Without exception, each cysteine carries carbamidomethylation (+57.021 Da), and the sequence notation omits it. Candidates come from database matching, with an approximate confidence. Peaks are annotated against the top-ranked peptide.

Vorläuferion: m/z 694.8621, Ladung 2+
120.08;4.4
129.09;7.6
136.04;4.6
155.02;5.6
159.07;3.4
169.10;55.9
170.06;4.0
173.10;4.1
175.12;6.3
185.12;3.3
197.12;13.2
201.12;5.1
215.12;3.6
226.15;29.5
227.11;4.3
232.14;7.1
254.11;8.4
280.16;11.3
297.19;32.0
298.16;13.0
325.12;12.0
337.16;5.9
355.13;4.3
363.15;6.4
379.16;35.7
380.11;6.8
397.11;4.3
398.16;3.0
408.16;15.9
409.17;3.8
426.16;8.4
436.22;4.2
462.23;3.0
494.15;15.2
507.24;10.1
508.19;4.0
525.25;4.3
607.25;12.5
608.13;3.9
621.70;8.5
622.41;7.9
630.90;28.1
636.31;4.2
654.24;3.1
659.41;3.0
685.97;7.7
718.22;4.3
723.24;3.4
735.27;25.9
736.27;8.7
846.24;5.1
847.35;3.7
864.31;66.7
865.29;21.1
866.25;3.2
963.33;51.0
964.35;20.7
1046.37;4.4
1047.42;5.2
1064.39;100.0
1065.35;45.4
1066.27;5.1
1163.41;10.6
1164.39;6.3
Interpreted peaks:
y1 +R: 175.12
y2 +G: 232.14
y3 +F: 379.16
y4 +D: 494.15
y5 +L: 607.25
y6 +Q: 735.27
y7 +E: 864.31
y8 +V: 963.33
y9 +T: 1064.39
y10 +V: 1163.41
y11^2 +P: 630.90
y12^2 +G: 659.41
b2 +AG: 129.09
b3 +P: 226.15
b4 +V: 325.12
b5 +T: 426.16
b6 +V: 525.25
b7 +E: 654.24
y2-NH3: 215.12
y6-NH3: 718.22
y7-H2O: 846.24
y9-H2O: 1046.37
y9-NH3: 1047.42
b5-H2O: 408.16
b6-H2O: 507.24
b7-H2O: 636.31
a4: 297.19
p-H2O^2: 685.97
imm. F: 120.08
y3 iso1: 380.11
b6-H2O iso1: 508.19
y5 iso1: 608.13
y6 iso1: 736.27
y7 iso1: 865.29
y8 iso1: 964.35
y9 iso1: 1065.35
y10 iso1: 1164.39
Peptide call: AGPVTVEQLDFGR, probability 99%
Mods: none
Formula: C61H97N17O20
Precursor mass error: +0.0 ppm
Explained intensity: 76%
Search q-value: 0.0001
Protein match: Transcription factor Jra (Jra, P18289)

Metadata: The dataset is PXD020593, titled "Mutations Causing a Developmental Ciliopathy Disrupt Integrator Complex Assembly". Species in the dataset: Drosophila melanogaster and Homo sapiens. Experimental condition: strain: S2. The digesting enzyme was trypsin. MS used: Orbitrap Fusion. The fragment scans are low resolution (about ±0.5 m/z).